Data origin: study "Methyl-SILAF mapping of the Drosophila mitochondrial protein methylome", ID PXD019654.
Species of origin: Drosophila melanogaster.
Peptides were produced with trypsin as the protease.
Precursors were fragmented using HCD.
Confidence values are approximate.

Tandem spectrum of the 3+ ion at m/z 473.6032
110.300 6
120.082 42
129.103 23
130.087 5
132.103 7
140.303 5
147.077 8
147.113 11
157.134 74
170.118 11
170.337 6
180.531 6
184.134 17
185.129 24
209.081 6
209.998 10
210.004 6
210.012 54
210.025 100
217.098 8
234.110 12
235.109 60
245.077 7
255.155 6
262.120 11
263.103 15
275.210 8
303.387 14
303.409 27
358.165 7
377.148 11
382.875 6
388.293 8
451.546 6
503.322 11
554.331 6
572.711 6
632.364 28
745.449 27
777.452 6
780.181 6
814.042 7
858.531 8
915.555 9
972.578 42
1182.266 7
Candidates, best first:
- ALDFGGLIEDLKK | almost certain
Modified residues: none
Calculated monoisotopic mass: 1417.7817 Da
Intensity explained: 44%
Bond coverage: 10 of 12
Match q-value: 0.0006
Cleavage: one end was not made by the enzyme
Residues whose order the peaks leave open: A1-L2, D3-F4
Ions assigned:
110.300 6 n/a
120.082 42 immonium F
129.103 23 y1-H2O
130.087 5 y1-NH3
132.103 7 n/a
140.303 5 n/a
147.077 8 n/a
147.113 11 y1
157.134 74 a2
170.118 11 n/a
170.337 6 n/a
180.531 6 n/a
184.134 17 n/a
185.129 24 b2
209.081 6 n/a
209.998 10 n/a
210.004 6 n/a
210.012 54 n/a
210.025 100 n/a
217.098 8 n/a
234.110 12 n/a
235.109 60 n/a
245.077 7 n/a
255.155 6 n/a
262.120 11 internal FGG
263.103 15 n/a
275.210 8 y2
303.387 14 n/a
303.409 27 n/a
358.165 7 internal IED
377.148 11 internal DFGG
382.875 6 n/a
388.293 8 y3
451.546 6 n/a
503.322 11 y4
554.331 6 n/a
572.711 6 n/a
632.364 28 y5
745.449 27 y6
777.452 6 n/a
780.181 6 n/a
814.042 7 n/a
858.531 8 y7
915.555 9 y8
972.578 42 y9
1182.266 7 n/a